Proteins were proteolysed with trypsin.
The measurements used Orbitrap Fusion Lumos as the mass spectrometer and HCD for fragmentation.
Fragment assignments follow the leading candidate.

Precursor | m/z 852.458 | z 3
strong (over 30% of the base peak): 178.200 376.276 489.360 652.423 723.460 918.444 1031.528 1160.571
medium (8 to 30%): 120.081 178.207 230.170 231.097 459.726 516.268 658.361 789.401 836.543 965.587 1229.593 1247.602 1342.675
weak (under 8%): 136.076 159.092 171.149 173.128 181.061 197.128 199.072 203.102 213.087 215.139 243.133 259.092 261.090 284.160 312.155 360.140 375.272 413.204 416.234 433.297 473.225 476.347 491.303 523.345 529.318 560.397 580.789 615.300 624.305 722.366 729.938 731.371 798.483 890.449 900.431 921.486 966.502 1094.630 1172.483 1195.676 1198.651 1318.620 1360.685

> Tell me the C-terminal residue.
That is lysine (K).

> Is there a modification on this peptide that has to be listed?
Affirmative: a TMT 6/10/11-plex tag on the N-terminus, deamidation on Q6 and a TMT 6/10/11-plex tag on K18.

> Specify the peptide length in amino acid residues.
18 residues.

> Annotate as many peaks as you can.
136.076 = immonium Y, 197.128 = int(LT-H2O), 203.102 = int(TE-CO), 213.087 = int(TE-H2O), 215.139 = int(LT), 230.170 = intact tag, 231.097 = int(TE), 243.133 = int(LE), 259.092 = int(EE), 261.090 = int(EM), 360.140 = int(TEE), 376.276 = y1, 416.234 = b2, 473.225 = int(LTEE), 489.360 = y2, 529.318 = b3, 652.423 = y3, 658.361 = b4, 723.460 = y4, 789.401 = b5, 836.543 = y5, 890.449 = a6, 900.431 = b6-H2O, 918.444 = b6, 965.587 = y6, 1031.528 = b7, 1094.630 = y7, 1160.571 = b8, 1195.676 = y8, 1229.593 = b9-H2O, 1247.602 = b9, 1342.675 = b10-H2O, 1360.685 = b10

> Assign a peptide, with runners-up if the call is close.
[+229.1629]-ADLEMQ[+0.9840]IESLTEELAYLK[+229.1629]
Probability correct: 99%

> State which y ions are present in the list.
y1, y2, y3, y4, y5, y6, y7 and y8.

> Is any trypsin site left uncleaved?
Zero missed sites.

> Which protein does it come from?
Keratin, type I cytoskeletal 10 (KRT10, P13645, Homo sapiens), residues 267 to 284.